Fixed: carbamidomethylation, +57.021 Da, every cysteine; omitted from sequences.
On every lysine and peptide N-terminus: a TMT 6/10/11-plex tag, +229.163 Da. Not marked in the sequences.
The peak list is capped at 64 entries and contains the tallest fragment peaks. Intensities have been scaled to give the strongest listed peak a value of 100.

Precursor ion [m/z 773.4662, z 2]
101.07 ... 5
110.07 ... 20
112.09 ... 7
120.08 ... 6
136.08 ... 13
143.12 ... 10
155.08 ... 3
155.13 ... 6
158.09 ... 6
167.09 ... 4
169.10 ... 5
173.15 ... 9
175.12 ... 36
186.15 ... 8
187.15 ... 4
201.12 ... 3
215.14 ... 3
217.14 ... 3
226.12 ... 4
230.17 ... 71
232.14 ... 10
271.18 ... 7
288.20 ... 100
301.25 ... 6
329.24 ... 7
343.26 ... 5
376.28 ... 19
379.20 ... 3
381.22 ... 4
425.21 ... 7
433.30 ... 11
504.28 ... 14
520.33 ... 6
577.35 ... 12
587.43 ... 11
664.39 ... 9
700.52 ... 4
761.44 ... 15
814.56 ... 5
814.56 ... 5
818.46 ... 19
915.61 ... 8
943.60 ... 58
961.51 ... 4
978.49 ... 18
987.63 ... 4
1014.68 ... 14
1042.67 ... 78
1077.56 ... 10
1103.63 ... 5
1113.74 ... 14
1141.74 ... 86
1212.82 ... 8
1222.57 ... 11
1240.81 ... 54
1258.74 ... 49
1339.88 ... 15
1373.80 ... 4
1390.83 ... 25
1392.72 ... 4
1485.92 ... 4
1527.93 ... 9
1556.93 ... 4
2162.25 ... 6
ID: KINIDTDIR
Reliability: 90%
Could also be: none
Mods: only the fixed ones; Molecular formula: C62[13C]8H122N16[15N]2O20; Monoisotopic mass: 1544.9292 Da; Protein: Fructose-1,6-bisphosphate aldolase (fba, Q0KE54); Location: 273-281; Organism: Cupriavidus necator; Measured neutral mass: 1544.918 Da; Order taken from the database: I4-D5, T6-D7
Assignments:
101.07 ... 5 = none
110.07 ... 20 = none
112.09 ... 7 = immonium R-NH3
120.08 ... 6 = none
136.08 ... 13 = none
143.12 ... 10 = none
155.08 ... 3 = none
155.13 ... 6 = none
158.09 ... 6 = y1-NH3
167.09 ... 4 = none
169.10 ... 5 = none
173.15 ... 9 = none
175.12 ... 36 = y1
186.15 ... 8 = none
187.15 ... 4 = none
201.12 ... 3 = none
215.14 ... 3 = none
217.14 ... 3 = none
226.12 ... 4 = none
230.17 ... 71 = whole tag
232.14 ... 10 = none
271.18 ... 7 = y2-NH3
288.20 ... 100 = y2
301.25 ... 6 = none
329.24 ... 7 = none
343.26 ... 5 = none
376.28 ... 19 = none
379.20 ... 3 = none
381.22 ... 4 = none
425.21 ... 7 = none
433.30 ... 11 = none
504.28 ... 14 = y4
520.33 ... 6 = none
577.35 ... 12 = none
587.43 ... 11 = b1
664.39 ... 9 = none
700.52 ... 4 = b2
761.44 ... 15 = none
814.56 ... 5 = b3
814.56 ... 5 = none
818.46 ... 19 = none
915.61 ... 8 = none
943.60 ... 58 = none
961.51 ... 4 = none
978.49 ... 18 = none
987.63 ... 4 = none
1014.68 ... 14 = a5
1042.67 ... 78 = b5
1077.56 ... 10 = none
1103.63 ... 5 = none
1113.74 ... 14 = none
1141.74 ... 86 = none
1212.82 ... 8 = none
1222.57 ... 11 = none
1240.81 ... 54 = none
1258.74 ... 49 = b7
1339.88 ... 15 = none
1373.80 ... 4 = none
1390.83 ... 25 = none
1392.72 ... 4 = none
1485.92 ... 4 = none
1527.93 ... 9 = none
1556.93 ... 4 = none
2162.25 ... 6 = none

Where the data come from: The sample is from Cupriavidus necator H16. Recorded for this sample: strain: H16; material: cells. Digestion protease: trypsin. Data were collected on Q Exactive. These are deconvoluted peaks, so an ion of higher charge, the precursor included, can appear at its 1+ m/z.